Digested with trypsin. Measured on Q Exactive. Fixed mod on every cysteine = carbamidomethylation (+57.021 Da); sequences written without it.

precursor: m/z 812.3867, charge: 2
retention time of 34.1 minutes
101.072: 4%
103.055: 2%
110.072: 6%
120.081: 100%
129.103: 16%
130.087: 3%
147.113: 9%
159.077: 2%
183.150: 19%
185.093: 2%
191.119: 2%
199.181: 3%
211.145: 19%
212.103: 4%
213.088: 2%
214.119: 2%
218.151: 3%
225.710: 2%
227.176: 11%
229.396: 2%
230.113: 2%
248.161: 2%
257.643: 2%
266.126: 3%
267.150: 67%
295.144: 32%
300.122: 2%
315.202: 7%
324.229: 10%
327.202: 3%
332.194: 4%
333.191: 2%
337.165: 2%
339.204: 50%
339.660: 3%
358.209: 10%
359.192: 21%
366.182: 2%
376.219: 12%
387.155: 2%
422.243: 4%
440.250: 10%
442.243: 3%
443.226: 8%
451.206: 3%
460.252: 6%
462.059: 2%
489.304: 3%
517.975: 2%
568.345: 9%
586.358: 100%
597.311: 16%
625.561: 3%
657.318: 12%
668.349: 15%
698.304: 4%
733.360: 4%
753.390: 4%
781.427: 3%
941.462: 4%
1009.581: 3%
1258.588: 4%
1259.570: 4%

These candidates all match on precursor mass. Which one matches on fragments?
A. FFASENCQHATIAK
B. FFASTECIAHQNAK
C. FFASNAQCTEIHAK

Candidate B: FFASTECIAHQNAK.

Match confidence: high
What each peak is:
- F immonium, 120.081
- a2, 267.150
- b2, 295.144
- y1-H2O, 129.103
- y5, 597.311
- y6, 668.349
- y1, 147.113
- y4-NH3, 443.226
- H immonium, 110.072
- y4, 460.252
- y11, 1258.588
- y3, 332.194
- Q immonium, 101.072
- y8, 941.462
- int(HQ), 266.126
- y1-NH3, 130.087
- y7, 781.427
- y4-H2O, 442.243
- y2, 218.151
- int(AHQN), 451.206
- b3, 366.182
- int(AHQ), 337.165
- int(AS), 159.077